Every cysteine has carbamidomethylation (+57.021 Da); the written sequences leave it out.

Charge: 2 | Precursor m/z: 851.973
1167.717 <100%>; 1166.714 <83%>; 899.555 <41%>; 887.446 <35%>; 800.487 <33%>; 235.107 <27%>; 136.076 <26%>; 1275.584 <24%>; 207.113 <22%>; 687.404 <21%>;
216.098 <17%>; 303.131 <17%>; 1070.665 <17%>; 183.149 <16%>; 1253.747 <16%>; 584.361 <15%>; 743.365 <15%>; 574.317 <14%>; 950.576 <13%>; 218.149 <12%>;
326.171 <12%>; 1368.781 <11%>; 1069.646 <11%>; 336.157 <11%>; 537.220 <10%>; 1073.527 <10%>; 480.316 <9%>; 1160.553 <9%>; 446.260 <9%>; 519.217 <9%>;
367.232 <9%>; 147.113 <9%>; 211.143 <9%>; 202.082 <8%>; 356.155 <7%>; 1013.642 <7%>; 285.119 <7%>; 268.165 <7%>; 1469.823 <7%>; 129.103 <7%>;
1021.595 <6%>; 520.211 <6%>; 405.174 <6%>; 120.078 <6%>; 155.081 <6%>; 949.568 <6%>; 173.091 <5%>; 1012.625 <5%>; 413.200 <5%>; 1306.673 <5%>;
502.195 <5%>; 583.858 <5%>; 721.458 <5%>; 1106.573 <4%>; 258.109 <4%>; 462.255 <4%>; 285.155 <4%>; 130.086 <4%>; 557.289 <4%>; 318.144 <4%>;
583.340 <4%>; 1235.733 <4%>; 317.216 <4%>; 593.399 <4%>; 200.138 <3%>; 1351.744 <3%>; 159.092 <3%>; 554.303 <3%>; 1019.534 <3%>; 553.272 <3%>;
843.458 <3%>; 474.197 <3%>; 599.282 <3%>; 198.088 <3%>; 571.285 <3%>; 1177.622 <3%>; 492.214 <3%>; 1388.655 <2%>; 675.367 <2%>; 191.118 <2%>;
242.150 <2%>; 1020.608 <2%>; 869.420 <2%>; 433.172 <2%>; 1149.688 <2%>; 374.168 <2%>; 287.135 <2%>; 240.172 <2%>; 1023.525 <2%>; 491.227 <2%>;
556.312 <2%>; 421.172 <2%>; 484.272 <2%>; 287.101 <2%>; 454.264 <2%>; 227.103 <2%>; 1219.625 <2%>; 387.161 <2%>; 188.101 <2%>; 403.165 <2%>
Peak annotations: y(1) = 147.113, y(2) = 218.149, y(3) = 317.216, y(4) = 446.260, y(5) = 574.317, y(6) = 687.404, y(7) = 800.487, y(8) = 899.555, y(9) = 1012.625, y(10) = 1069.646, y(11) = 1166.714, y(11)++ = 583.858, y(12) = 1253.747, b(2) = 235.107, b(3) = 336.157, y(1)-H2O = 129.103, y(1)-NH3 = 130.086, y(2)-H2O = 200.138, y(5)-H2O = 556.312, y(5)-NH3 = 557.289, y(11)-NH3 = 1149.688, y(12)-H2O = 1235.733, b(3)-H2O = 318.144, b(4)-NH3 = 433.172, b(5)-H2O = 519.217, b(5)-NH3 = 520.211, a(2) = 207.113, precursor-NH3++ = 843.458, internal-PG = 155.081, internal-AT = 173.091, internal-TN-CO = 188.101, internal-TN-H2O = 198.088, internal-NS = 202.082, internal-TN = 216.098, internal-LQ = 242.150, internal-QE = 258.109, internal-PGI = 268.165, internal-TNS-H2O = 285.119, internal-ATN = 287.135, internal-TNS = 303.131, internal-NSPG = 356.155, internal-PGIV = 367.232, internal-ATNS = 374.168, internal-PGIVL = 480.316, internal-LLQE = 484.272, internal-PGIVLL = 593.399, imm(Y) = 136.076, y(11) iso1 = 1167.717
Suggested sequence: YATNSPGIVLLQEVAK
Estimated probability: 99%
Competing matches: none
Molecular formula: C77H127N19O24; Share of listed intensity explained: 65%; Bonds covered: 14 of 15; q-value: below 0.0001; Species: Sordaria macrospora; Precursor neutral mass: 1701.931 Da; Stretches of unproven order: Y1-A2
Probable co-eluting peptide: FAPLNSWPDNVSLDK (2+, m/z 851.92): y(4) = 462.255, y(6) = 675.367, y(8) = 887.446, y(9) = 1073.527, y(10) = 1160.553

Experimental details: This one is from Sordaria macrospora. Experimental condition: strain: R19027 (wild type); genotype: wild type; genome: PRJNA391581; material: mycelium; time: 7 days; medium: BMM liquid medium; method: trypsin digestion, pH 8. Proteins were subjected to digestion with trypsin.